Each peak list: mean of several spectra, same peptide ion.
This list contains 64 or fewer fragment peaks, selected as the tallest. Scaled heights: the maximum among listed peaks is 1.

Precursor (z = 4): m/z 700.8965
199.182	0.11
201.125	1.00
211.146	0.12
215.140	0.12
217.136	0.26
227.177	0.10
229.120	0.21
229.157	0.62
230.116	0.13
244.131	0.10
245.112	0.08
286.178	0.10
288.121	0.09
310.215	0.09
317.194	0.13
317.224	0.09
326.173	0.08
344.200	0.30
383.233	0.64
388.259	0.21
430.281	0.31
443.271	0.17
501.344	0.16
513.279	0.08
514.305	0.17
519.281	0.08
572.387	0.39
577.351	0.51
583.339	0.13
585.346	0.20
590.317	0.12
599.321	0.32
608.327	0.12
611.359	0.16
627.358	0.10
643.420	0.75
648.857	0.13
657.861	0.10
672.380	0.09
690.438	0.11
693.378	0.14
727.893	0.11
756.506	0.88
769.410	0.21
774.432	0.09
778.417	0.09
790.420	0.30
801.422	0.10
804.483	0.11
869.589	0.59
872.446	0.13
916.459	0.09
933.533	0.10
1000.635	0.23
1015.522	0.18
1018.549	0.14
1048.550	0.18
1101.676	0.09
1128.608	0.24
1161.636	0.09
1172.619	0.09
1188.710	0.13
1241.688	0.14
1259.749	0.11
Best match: DLPFVVAAGKNGATTVASTMIIAALAGIK, probability 0.90
Theoretical neutral mass: 2799.5568 Da
Matched intensity: 44%
Source protein: Pseudouridine-5'-phosphate glycosidase (psuG, P33025)
Species: Escherichia coli
Residues whose order the peaks leave open: D1-L2, F4-V16, G27-K29
Fragment matches:
201.125 a2+
229.120 b2+
230.116 int. GAT
317.224 y3+
326.173 b3+
344.200 int. PFV
388.259 y4+
443.271 int. PFVV
501.344 y5+
514.305 int. PFVVA
572.387 y6+
585.346 int. PFVVAA
643.420 y7+
756.506 y8+
869.589 y9+
1000.635 y10+
1101.676 y11+
1188.710 y12+
1259.749 y13+

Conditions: Derived from Escherichia coli. The spectra were recorded with HCD fragmentation.